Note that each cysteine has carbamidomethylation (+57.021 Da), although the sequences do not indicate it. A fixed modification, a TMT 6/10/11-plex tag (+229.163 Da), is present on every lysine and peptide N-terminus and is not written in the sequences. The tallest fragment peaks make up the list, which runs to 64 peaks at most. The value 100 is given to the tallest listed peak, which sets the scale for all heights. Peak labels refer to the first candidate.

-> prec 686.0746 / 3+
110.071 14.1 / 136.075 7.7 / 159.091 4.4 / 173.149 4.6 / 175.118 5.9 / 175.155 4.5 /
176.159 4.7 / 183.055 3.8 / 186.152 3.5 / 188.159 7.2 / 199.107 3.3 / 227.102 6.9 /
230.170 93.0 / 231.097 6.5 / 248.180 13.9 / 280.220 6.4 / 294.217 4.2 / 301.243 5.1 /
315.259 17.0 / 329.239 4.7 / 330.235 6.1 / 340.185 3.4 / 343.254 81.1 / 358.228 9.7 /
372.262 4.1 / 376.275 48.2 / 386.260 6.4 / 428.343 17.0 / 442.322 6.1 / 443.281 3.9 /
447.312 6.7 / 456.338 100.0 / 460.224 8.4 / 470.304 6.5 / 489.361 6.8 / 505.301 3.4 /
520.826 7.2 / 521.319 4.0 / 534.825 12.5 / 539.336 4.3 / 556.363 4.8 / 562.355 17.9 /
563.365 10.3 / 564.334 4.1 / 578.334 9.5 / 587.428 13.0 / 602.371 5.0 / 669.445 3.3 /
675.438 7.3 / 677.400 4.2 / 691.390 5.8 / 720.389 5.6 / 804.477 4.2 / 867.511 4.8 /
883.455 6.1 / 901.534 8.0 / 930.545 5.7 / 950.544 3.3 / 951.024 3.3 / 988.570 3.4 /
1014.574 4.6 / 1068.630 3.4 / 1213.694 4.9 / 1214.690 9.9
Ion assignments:
159.091 → Imm-W
230.170 → intact tag
294.217 → b1(2+)
340.185 → int(PEL)
376.275 → y1
386.260 → b3(2+)
470.304 → b5(2+)
534.825 → b6(2+)
562.355 → y2
587.428 → b1
675.438 → y3
691.390 → b9(2+)
804.477 → y4
901.534 → y5
988.570 → y6
Top candidate: KPSPAESPELWK
Match confidence: very high
Precursor error: +2.3 ppm | Backbone bonds with an ion: 9 of 11 | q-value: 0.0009 | Species: Mus musculus | Order taken from the database: P2-S3, P4-A5

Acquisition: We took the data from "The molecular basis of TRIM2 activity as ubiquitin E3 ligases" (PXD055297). The study's record names Homo sapiens and Mus musculus. Sample conditions: method: TMT isobaric labelling, high pH reversed-phase fractionation, nanoLC-MS/MS DDA; fraction: fraction 3. Enzyme: trypsin. The experiment used HCD for fragmentation.